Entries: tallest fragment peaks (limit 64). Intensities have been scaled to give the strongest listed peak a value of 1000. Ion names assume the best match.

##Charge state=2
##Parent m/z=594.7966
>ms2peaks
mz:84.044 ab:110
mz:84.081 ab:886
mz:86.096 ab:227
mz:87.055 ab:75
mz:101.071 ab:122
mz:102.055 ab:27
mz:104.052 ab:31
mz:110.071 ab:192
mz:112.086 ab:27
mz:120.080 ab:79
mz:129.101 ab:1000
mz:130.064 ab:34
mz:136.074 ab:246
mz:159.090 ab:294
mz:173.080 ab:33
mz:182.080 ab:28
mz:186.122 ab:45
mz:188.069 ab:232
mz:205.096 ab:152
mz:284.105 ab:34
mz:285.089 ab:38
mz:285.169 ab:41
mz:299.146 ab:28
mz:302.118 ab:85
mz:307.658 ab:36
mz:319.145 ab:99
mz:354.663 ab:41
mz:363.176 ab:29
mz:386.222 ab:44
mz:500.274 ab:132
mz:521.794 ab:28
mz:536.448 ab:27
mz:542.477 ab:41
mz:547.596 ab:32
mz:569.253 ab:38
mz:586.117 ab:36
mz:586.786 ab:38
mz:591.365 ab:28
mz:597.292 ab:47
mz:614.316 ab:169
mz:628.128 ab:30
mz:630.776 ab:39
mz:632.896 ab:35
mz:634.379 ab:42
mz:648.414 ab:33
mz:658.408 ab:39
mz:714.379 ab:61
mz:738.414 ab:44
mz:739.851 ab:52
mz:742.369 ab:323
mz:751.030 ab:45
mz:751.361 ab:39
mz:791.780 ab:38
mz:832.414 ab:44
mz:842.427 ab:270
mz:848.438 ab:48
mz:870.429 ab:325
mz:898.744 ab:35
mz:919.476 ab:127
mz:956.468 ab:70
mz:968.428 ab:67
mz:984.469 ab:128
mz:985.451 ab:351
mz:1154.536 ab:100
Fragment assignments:
84.044 → immonium Q-NH3
87.055 → immonium N
101.071 → immonium Q
112.086 → immonium R-NH3
159.090 → immonium W
205.096 → y1
285.169 → b2
299.146 → b5-NH3²⁺
302.118 → y2-NH3
307.658 → b5²⁺
319.145 → y2
363.176 → b6-NH3²⁺
386.222 → b3
500.274 → b4
597.292 → b5-NH3
614.316 → b5
714.379 → a6
742.369 → b6
842.427 → a7
870.429 → b7
956.468 → a8
984.469 → b8
Possible sequences:
- RQTNNQQNW [0.99]
Modifications: none
Mass error: +29.8 ppm
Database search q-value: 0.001
Protein's organism: Homo sapiens
Observed mass: 1187.579 Da

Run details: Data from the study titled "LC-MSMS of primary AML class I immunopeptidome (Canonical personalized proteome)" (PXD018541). The sample was taken from Homo sapiens. Sample conditions: material: leukemic blasts; clinical group: acute myeloid leukemia; extract: MHC class I peptides. Protease treatment was omitted before the peptides were measured. Measured on Q Exactive HF.